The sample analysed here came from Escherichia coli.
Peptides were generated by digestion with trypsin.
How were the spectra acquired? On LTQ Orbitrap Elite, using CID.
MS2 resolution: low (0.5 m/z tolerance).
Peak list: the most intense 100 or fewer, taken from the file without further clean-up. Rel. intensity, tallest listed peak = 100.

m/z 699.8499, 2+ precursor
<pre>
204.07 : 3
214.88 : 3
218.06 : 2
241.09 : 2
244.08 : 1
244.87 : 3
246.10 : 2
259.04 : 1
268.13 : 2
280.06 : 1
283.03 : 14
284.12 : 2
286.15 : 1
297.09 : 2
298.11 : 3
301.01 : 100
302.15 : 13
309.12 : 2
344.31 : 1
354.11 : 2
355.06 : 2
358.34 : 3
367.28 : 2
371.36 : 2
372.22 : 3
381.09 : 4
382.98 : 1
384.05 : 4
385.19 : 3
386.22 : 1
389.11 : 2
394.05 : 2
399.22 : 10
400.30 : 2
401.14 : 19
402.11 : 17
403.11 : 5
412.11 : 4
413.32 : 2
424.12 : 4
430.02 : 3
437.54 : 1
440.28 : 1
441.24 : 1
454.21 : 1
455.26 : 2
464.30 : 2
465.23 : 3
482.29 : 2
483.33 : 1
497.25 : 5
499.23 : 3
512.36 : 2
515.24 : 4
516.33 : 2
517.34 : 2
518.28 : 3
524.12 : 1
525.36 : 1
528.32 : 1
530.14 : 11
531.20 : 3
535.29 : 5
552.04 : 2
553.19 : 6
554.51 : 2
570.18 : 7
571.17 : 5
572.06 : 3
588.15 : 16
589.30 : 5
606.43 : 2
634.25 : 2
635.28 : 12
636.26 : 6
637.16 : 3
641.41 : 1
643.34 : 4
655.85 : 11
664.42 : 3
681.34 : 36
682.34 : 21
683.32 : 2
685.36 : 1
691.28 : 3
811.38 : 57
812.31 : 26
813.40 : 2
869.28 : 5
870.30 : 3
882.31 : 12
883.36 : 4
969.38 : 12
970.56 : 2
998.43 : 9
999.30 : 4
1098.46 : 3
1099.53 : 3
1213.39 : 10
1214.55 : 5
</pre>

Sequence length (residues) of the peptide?
13 residues long.

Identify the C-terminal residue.
Arginine, symbol R.

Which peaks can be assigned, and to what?
401.14 y3+, 530.14 y4+, 643.34 y5+, 811.38 y7+, 882.31 y8+, 969.38 y9+, 1098.46 y10+, 1213.39 y11+, 301.01 b3+, 430.02 b4+, 588.15 b6+, 869.28 b9+, 998.43 b10+, 384.05 y3-NH3+, 283.03 b3-H2O+, 412.11 b4-H2O+, 499.23 b5-H2O+, 570.18 b6-H2O+, 531.20 y4+ 13C, 589.30 b6+ 13C, 812.31 y7+ 13C, 870.30 b9+ 13C, 883.36 y8+ 13C, 970.56 y9+ 13C, 999.30 b10+ 13C, 1099.53 y10+ 13C, 1214.55 y11+ 13C

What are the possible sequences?
#1 GKDESAPALEPER (99%)